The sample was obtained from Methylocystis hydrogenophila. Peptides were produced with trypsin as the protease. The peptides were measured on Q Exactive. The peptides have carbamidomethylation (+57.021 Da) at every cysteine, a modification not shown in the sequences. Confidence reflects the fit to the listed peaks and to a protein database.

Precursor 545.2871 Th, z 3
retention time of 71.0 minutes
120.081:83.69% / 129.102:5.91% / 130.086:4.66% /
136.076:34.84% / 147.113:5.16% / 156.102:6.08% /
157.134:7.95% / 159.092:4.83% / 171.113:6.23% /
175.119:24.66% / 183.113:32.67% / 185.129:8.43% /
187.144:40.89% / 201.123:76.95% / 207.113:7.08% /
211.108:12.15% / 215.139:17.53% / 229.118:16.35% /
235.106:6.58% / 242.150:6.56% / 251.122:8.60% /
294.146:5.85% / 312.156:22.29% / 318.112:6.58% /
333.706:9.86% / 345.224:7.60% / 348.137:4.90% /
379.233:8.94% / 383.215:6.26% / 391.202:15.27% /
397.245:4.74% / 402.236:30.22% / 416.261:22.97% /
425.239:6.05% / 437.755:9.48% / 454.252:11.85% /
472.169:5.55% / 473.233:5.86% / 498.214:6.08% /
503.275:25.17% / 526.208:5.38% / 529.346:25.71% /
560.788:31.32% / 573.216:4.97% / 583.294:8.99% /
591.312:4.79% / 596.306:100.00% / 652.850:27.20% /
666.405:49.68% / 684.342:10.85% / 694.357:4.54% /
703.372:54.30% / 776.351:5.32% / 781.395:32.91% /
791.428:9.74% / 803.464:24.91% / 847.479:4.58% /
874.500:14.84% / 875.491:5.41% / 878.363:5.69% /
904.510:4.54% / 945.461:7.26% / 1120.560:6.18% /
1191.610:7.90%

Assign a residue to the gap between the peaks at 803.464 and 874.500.
Here the gap is 71.036, a match for alanine (A) with its residue mass of 71.037.

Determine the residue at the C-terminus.
Arginine (R)

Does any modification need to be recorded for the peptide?
No, nothing to report.

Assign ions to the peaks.
175.119 [y1]; 345.224 [y3]; 416.261 [y4]; 529.346 [y5]; 666.405 [y6]; 333.706 [y6 2+]; 803.464 [y7]; 402.236 [y7 2+]; 874.500 [y8]; 437.755 [y8 2+]; 503.275 [y9 2+]; 1120.560 [y10]; 560.788 [y10 2+]; 1191.610 [y11]; 596.306 [y11 2+]; 652.850 [y12 2+]; 703.372 [y13 2+]; 229.118 [b2]; 211.108 [b2-H2O]; 312.156 [b3-H2O]; 425.239 [b4-H2O]; 201.123 [a2]; 157.134 [int LA-CO]; 171.113 [int AV]; 185.129 [int LA]; 187.144 [int TL-CO]; 215.139 [int TL]; 242.150 [int AAV]; 318.112 [int ADM]

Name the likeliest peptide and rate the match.
EVTLADMAHHIAAVR
Estimated confidence: 99%
Close rivals: -